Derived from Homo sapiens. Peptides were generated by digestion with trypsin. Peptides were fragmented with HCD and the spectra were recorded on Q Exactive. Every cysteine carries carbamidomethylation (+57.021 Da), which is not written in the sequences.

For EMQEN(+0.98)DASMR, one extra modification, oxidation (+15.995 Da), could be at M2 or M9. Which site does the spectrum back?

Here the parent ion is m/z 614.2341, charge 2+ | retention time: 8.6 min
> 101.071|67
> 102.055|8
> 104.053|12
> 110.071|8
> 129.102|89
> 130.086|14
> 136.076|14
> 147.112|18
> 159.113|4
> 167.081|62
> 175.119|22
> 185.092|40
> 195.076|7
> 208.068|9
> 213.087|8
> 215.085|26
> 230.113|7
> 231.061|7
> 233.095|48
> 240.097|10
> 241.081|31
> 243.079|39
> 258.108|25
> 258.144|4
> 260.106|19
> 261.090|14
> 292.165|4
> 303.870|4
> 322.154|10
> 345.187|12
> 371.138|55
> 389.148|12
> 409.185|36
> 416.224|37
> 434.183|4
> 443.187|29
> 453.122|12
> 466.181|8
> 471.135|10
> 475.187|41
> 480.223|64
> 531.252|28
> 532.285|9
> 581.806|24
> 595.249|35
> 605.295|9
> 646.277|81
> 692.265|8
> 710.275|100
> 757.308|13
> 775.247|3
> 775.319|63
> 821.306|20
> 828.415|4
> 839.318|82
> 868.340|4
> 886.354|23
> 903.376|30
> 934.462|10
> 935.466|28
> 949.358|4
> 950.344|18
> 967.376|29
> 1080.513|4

It is M9, and not M2, that fits y4 at 480.223, y6 at 710.275 and y7 at 839.318. M9 carries the modification: EMQEN(+0.98)DASM(+15.99)R.

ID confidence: 99%
Marked peaks: y1 (175.119); y2 (322.154); y3 (409.185); y4 (480.223); y5 (595.249); y6 (710.275); y7 (839.318); y8 (967.376); b2 (261.090); b3 (389.148); y3-CH4SO (345.187); y4-CH4SO (416.224); y5-CH4SO (531.252); y6-CH4SO (646.277); y6-H2O (692.265); y7-CH4SO (775.319); y7-H2O (821.306); y8-CH4SO (903.376); y8-H2O (949.358); y8-NH3 (950.344); y8-H2O^2 (475.187); b2-H2O (243.079); b3-H2O (371.138); a1 (102.055); a2 (233.095); int. QE-CO (230.113); int. N(+0.98)D (231.061); int. QE-H2O (240.097); int. QE (258.108); int. MQ (260.106); imm. Q (101.071); imm. M (104.053)